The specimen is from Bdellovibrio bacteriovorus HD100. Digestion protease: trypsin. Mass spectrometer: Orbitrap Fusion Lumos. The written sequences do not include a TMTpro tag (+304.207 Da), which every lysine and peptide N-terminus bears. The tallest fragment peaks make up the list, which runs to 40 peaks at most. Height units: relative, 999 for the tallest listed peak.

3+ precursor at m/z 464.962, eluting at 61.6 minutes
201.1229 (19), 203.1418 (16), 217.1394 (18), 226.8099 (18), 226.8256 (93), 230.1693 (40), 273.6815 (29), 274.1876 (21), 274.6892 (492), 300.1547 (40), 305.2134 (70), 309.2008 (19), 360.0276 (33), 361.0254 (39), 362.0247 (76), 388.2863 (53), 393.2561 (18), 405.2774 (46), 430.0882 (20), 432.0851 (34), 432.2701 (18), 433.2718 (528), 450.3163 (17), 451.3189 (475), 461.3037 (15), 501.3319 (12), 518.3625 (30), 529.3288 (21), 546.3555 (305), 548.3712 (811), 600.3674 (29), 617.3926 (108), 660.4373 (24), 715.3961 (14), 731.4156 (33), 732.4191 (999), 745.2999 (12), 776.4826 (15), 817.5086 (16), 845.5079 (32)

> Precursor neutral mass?
1391.864 Da; that is (m/z − 1.00728) times 3.

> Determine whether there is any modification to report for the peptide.
No modifications to list.

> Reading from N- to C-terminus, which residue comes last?
Residue: lysine (K).

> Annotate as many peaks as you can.
y1 = 451.3189, y2 = 548.3712, y2²⁺ = 274.6892, y4 = 776.4826, b1 = 433.2718, b2 = 546.3555, b3 = 617.3926, b4 = 732.4191, b5 = 845.5079, b2-NH3 = 529.3288, b3-NH3 = 600.3674, b4-NH3 = 715.3961, a1 = 405.2774, a2 = 518.3625, a5 = 817.5086, int(LAD) = 300.1547, tag ion = 305.2134

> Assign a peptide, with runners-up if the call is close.
QLADLPK - 0.99

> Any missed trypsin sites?
Zero missed sites.

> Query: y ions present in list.
y1, y2 and y4.

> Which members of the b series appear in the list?
b1, b2, b3, b4 and b5.

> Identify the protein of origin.
Aminopeptidase (AZI85_14085, A0A150WUX3), residues 161 to 167; number of other genes with the same peptide: 1.